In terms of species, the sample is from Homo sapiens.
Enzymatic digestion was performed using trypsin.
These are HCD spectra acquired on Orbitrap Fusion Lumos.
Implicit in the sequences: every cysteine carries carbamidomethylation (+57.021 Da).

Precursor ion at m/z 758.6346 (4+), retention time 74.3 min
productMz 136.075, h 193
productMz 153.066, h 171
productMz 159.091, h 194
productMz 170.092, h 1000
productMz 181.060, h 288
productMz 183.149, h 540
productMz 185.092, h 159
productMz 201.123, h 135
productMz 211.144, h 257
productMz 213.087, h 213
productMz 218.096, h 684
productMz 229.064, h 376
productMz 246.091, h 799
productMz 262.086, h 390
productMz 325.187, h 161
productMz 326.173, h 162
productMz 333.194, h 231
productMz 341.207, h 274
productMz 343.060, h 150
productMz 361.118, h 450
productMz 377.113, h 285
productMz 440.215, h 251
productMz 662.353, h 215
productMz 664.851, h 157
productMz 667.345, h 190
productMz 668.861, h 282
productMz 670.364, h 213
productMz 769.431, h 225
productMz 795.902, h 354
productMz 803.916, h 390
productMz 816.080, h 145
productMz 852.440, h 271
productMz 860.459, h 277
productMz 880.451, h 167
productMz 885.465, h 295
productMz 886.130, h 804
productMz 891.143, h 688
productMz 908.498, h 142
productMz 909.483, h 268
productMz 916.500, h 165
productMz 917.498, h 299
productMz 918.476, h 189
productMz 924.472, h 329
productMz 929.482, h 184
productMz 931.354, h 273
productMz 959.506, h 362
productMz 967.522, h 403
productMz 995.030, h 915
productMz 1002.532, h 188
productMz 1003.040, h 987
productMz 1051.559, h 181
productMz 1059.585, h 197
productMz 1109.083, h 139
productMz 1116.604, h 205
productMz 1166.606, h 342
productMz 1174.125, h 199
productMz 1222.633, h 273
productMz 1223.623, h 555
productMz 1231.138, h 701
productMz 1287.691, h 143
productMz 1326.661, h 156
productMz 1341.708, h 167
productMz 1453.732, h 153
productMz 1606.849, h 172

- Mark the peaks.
  341.207  y2 +WK(+8)
670.364  y5 +SEL
769.431  y6 +V
916.500  y7 +F
1341.708  y11
803.916  y13++ +HQ
860.459  y14++ +L
967.522  y16++ +TL
1003.040  y17++ +A
1059.585  y18++ +I
1116.604  y19++ +N
1174.125  y20++ +D
1231.138  y21++ +N
1287.691  y22++ +L
891.143  y23+++ +P
929.482  y24+++ +D
246.091  b2 +NM
361.118  b3 +D
662.353  y11-H2O++
1222.633  y21-NH3++
229.064  b2-NH3
218.096  a2
183.149  int(PL-CO)
185.092  int(DP-CO)
211.144  int(PL)
213.087  int(DP)
325.187  int(PLN)
326.173  int(DPL)
440.215  int(DPLN)
667.345  int(PLNDNI)
159.091  immonium W

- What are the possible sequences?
  NMDPLNDNIATLLHQSSDK(+8)FVSELWK(+8) [0.99]

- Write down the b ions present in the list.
  b2 and b3.

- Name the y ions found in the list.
  y2, y5, y6, y7, y11, y13, y14, y16, y17, y18, y19, y20, y21, y22, y23 and y24.

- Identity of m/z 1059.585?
  mz=1059.585; ion=y18++; description=the last 18 residues (IATLLHQSSDKFVSELWK), charge 2+